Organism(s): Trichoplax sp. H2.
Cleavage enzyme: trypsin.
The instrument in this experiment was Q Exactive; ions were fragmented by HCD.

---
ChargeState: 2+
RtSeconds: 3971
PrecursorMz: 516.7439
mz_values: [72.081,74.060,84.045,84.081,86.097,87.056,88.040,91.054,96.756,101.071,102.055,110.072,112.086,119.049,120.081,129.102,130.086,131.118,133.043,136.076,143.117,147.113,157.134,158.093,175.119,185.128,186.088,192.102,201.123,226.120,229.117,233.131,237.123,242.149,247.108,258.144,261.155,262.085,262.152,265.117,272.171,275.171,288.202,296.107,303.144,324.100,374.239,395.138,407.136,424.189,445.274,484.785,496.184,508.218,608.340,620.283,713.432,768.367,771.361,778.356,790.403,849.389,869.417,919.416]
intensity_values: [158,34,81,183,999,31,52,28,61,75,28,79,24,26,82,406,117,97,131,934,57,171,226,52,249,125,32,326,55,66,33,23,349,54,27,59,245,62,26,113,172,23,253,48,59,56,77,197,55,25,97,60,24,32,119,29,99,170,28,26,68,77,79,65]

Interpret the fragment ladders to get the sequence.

A precursor at m/z 516.7439 with charge 2+ means a neutral mass of 1031.473 Da.

y ions, from the C-terminus, starting at water plus a proton (19.018):
y1 147.113: +128.095 = K
y2 261.155: +114.042 = N
y3 374.239: +113.084 = L/I
y4 445.274: +71.035 = A
y5 608.340: +163.066 = Y
y6 768.367: +160.027 = C(+57.02)
y7 869.417: +101.050 = T
Last y ion to MH+: 163.06 = Y

Peptide matched to the spectrum: YTC[+57.0215]YAINK, computed mass 1031.475 Da. These steps cannot tell L from I.

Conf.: 99%
Annotation: immonium T = 74.060; immonium K-NH3 = 84.081; immonium L/I = 86.097; immonium N = 87.056; y1-H2O = 129.102; y1-NH3 = 130.086; immonium C(cam) = 133.043; immonium Y = 136.076; y1 = 147.113; int(AI-CO) = 157.134; int(AI) = 185.128; a2 = 237.123; b2-H2O = 247.108; y2 = 261.155; int(TC[+57.0215]) = 262.085; b2 = 265.117; int(C[+57.0215]Y-CO) = 296.107; int(C[+57.0215]Y) = 324.100; y3 = 374.239; int(C[+57.0215]YA) = 395.138; b3-H2O = 407.136; y4 = 445.274; int(TC[+57.0215]YA) = 496.184; int(C[+57.0215]YAI) = 508.218; y5 = 608.340; y6 = 768.367; y7 = 869.417